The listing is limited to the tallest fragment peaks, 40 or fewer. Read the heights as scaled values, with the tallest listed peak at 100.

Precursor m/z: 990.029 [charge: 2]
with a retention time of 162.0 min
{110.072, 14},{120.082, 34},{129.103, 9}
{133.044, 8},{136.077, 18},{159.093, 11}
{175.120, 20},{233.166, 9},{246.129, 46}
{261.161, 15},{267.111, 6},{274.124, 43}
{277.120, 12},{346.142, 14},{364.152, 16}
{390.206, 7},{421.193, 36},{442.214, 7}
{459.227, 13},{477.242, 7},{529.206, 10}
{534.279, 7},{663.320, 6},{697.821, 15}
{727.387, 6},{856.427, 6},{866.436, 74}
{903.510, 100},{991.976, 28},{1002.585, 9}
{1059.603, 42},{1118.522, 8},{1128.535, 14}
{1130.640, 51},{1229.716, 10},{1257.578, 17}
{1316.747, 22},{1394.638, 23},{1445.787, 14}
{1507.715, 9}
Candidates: {"C(cam)IFLESVAGVPGSVAGFLR": 0.99}
Modified residues: carbamidomethylation on C1
Elemental formula: C90H143N23O25S
Observed mass: 1978.043 Da
Residues whose order the peaks leave open: C1-I2, P11-L18
Peak assignments:
Imm-F: 120.082
a1: 133.044
y1: 175.120
int. IF-CO: 233.166
a2: 246.129
int. IF: 261.161
b2: 274.124
int. FLE: 390.206
b3: 421.193
int. FLES: 477.242
b4: 534.279
b5: 663.320
y9: 903.510
y10: 1002.585
y11: 1059.603
y12: 1130.640
y13: 1229.716
y14: 1316.747
y15: 1445.787

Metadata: Origin (species): Candida albicans. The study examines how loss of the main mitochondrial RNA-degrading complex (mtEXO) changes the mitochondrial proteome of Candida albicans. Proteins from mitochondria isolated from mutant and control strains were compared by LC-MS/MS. Sample details: material: isolated mitochondria; extract: FASP trypsin digest. The proteins were cleaved with trypsin. Data were collected with HCD fragmentation on LTQ Orbitrap Elite.